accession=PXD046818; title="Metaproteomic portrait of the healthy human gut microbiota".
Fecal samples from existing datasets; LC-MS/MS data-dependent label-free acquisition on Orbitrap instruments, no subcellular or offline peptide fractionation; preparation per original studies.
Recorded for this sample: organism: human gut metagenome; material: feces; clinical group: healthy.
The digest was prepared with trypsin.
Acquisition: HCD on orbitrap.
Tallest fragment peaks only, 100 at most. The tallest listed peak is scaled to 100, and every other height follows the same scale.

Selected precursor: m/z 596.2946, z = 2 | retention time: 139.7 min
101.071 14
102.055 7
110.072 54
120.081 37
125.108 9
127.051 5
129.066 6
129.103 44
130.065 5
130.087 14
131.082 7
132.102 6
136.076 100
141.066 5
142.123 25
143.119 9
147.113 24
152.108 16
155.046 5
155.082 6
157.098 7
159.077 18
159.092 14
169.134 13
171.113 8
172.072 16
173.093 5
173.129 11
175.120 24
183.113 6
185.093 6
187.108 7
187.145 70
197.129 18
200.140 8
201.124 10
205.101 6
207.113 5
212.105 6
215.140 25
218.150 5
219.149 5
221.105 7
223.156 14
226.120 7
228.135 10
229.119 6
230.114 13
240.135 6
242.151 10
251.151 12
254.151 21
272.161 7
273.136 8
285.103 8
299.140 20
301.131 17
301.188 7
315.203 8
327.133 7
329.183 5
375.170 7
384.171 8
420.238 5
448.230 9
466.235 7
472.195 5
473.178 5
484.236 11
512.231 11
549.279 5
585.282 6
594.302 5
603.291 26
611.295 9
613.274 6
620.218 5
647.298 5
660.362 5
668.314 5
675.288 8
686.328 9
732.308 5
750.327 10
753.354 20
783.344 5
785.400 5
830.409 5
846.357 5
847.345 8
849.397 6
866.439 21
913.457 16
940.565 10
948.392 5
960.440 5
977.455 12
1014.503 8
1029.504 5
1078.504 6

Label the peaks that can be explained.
[(110.07, "Imm-H"), (132.10, "y(1)"), (136.08, "Imm-Y"), (187.15, "a(2)"), (197.13, "b(2)-18"), (212.11, "int TGA-18"), (215.14, "b(2)"), (228.14, "y(2)-18"), (229.12, "y(2)-17"), (230.11, "int TGA"), (254.15, "b(3)-18"), (272.16, "b(3)"), (329.18, "int TGAV"), (375.17, "int GAVM(+15.99)"), (384.17, "int VM(+15.99)H"), (466.24, "y(4)"), (472.20, "int HYGN"), (603.29, "y(5)"), (686.33, "y(6)-64"), (750.33, "y(6)"), (785.40, "y(7)-64"), (849.40, "y(7)"), (913.46, "y(9)-64"), (977.46, "y(9)"), (1014.50, "y(10)-64"), (1078.50, "y(10)")]

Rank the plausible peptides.
LTGAVM(+15.99)HYGNL
Match probability: 0.99
Other candidates: none

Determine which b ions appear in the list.
b2 and b3.

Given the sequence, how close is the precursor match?
The deviation from the calculated m/z of 596.2950 is -0.6 ppm.